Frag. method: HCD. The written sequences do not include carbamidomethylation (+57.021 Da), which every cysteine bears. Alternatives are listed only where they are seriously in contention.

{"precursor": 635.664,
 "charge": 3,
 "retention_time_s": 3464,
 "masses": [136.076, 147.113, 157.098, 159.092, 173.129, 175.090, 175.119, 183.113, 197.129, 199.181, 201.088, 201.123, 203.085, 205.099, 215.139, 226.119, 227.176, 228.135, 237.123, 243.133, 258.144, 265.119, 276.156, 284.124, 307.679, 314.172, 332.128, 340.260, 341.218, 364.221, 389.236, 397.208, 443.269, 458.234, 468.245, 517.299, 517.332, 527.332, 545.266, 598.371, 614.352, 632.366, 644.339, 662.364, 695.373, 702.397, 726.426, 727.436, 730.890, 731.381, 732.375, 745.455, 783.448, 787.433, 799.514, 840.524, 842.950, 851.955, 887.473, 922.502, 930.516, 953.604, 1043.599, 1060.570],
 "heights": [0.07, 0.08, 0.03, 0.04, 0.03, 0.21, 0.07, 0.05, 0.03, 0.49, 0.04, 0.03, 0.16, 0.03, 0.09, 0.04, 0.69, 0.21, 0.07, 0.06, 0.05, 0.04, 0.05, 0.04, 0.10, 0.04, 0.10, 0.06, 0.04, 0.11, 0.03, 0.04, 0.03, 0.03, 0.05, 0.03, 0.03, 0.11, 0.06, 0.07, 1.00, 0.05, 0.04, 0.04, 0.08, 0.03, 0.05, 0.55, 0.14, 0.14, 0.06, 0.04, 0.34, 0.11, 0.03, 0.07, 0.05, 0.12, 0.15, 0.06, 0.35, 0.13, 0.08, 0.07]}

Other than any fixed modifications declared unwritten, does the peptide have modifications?
No reportable modification.

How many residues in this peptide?
Number of residues: 16.

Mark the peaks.
y1+ +K at 147.113 | y2+ +E at 276.156 | y3+ +I at 389.236 | y4+ +K at 517.332 | y5+ +D at 632.366 | y8+ +EWL at 1060.570 | y11++ +SNK at 695.373 | y12++ +A at 730.890 | y13++ +L at 787.433 | y14++ +E at 851.955 | y15++ +A at 887.473 | b2+ +MA at 203.085 | b3+ +E at 332.128 | y2-H2O+ at 258.144 | y5-H2O+ at 614.352 | y5-H2O++ at 307.679 | y6-H2O+ at 727.436 | y6-H2O++ at 364.221 | y14-H2O++ at 842.950 | a2+ at 175.090 | int(AE) at 201.088 | int(EL-CO) at 215.139 | int(EL) at 243.133 | int(AEL) at 314.172 | immonium W at 159.092

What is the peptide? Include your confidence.
MAELASNKEWLDKIEK, firm, 99%

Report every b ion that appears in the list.
b2 and b3.

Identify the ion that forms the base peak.
At m/z 614.352 the ion is y5-H2O+, which denotes the last 5 residues (DKIEK), charge 1+ after loss of water.

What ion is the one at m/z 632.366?
mz=632.366; ion=y5+; description=the last 5 residues (DKIEK), charge 1+

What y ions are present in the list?
y1, y2, y3, y4, y5, y8, y11, y12, y13, y14 and y15.